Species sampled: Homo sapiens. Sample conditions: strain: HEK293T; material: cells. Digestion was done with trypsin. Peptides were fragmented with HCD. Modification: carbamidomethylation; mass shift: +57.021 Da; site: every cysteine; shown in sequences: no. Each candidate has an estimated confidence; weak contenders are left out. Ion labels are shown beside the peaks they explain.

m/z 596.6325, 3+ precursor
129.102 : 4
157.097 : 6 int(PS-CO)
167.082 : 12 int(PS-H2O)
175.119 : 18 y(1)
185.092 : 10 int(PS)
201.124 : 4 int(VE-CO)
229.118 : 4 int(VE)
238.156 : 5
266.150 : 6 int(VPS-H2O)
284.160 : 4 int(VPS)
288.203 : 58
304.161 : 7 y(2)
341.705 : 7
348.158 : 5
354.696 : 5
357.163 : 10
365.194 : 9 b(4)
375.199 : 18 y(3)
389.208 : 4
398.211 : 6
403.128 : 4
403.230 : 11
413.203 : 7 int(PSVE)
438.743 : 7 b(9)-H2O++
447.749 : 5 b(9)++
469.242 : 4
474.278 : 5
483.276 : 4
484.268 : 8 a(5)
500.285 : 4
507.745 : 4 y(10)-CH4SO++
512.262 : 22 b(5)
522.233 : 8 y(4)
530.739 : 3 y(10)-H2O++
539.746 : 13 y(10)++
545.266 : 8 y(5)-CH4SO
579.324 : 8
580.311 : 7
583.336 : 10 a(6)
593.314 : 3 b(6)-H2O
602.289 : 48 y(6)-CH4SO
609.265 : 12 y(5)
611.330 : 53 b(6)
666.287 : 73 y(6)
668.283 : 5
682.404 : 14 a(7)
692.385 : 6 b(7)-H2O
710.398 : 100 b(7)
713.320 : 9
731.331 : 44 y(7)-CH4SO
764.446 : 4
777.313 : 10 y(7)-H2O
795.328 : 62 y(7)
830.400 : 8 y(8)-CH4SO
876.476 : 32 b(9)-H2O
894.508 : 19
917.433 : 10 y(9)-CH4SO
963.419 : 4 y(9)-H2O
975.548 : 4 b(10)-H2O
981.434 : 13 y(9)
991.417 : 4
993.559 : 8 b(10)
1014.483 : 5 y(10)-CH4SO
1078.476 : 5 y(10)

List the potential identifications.
* GGLHFVVPSVEGSM(+15.99)AER	99%

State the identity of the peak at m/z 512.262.
Peak at m/z 512.262, assigned b(5): the first 5 residues (GGLHF), charge 1+.

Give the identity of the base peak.
Peak m/z 710.398 -> b(7): the first 7 residues (GGLHFVV), charge 1+.

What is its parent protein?
Transcription initiation factor TFIID subunit 2 (TAF2, Q6P1X5), residues 157 to 173.

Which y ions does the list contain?
y1, y2, y3, y4, y5, y6, y7, y9 and y10.